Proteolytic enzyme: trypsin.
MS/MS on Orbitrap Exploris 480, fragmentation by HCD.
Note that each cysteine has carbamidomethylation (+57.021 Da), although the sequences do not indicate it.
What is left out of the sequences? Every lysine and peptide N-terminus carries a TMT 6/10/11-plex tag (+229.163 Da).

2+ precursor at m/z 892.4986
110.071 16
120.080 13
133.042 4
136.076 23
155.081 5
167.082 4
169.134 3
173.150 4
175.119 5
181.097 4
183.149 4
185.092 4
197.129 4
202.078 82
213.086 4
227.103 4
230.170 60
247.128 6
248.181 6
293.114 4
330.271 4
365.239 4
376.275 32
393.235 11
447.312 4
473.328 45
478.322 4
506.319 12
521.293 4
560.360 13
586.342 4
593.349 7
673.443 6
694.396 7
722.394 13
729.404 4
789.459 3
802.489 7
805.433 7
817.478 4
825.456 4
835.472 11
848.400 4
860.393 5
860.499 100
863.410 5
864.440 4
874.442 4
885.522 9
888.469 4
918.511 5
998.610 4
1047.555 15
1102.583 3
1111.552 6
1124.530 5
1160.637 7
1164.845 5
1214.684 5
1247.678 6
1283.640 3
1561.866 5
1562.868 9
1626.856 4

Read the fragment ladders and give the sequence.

Precursor m/z = 892.4986, charge = 2+, neutral mass = 1782.983 Da.

From a start of water plus a proton (19.018), the y ions read from the C-terminal end:
y1 376.275: +357.257 = K(+229.16)
y2 473.328: +97.053 = P
y3 560.360: +87.032 = S
y4 673.443: +113.083 = L/I
y5 802.489: +129.046 = E
Step from the last y ion to MH+: 981.50 = unidentified residues

b ladder as read from the N-terminus, with a proton (1.007) as the base:
b1 393.235: +392.228 = Y with the terminal +229.16
b2 506.319: +113.084 = L/I
b3 593.349: +87.030 = S
b4 722.394: +129.045 = E
b5 835.472: +113.078 = L/I
b7 1111.552: +276.080 = tentatively E + M(+15.99), order unknown

Joining the ladders at b 835.472 and y 802.489: 147.04 = M(+15.99)

The matched peptide reads YLSELM(ox)EISPK and has a calculated mass of 1782.984 Da. The ladders do not distinguish L from I.

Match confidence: secure, 99%
Peak assignments: 136.076 Y immonium, 230.170 whole tag, 365.239 a1, 376.275 y1, 393.235 b1, 473.328 y2, 478.322 a2, 506.319 b2, 560.360 y3, 593.349 b3, 673.443 y4, 694.396 a4, 722.394 b4, 802.489 y5, 835.472 b5, 860.499 p-CH4SO^2, 885.522 y6-CH4SO, 918.511 b6-CH4SO, 998.610 y7-CH4SO, 1047.555 b7-CH4SO, 1111.552 b7, 1160.637 b8-CH4SO, 1214.684 y9-CH4SO, 1247.678 b9-CH4SO